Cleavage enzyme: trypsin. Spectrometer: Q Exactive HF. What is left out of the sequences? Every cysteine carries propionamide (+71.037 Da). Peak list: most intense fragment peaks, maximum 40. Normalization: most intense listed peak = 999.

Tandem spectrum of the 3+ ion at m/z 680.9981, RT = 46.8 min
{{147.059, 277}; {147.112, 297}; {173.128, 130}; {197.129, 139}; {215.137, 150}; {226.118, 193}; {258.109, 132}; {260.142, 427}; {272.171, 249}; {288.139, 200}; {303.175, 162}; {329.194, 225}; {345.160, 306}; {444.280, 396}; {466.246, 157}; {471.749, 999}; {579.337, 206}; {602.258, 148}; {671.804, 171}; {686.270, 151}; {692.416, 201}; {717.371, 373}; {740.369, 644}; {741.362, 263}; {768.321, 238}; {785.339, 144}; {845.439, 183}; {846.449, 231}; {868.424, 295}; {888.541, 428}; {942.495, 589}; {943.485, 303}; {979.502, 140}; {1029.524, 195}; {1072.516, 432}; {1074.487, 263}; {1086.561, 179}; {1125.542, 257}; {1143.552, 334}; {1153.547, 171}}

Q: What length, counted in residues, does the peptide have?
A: 21 amino acid residues.

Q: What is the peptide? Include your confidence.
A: ANQEGADVLGGSPQDSAPSLK (confident)

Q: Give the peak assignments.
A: y1 = 147.112, internal EGA = 258.109, y4 = 444.280, y9²⁺ = 471.749, b7 = 686.270, y7 = 717.371, b8-NH3 = 768.321, b8 = 785.339, y8 = 845.439, y9 = 942.495, y10 = 1029.524, y11 = 1086.561, y12-H2O = 1125.542, y12 = 1143.552

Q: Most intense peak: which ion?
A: For m/z 471.749, the assignment is y9²⁺: the last 9 residues (PQDSAPSLK), charge 2+.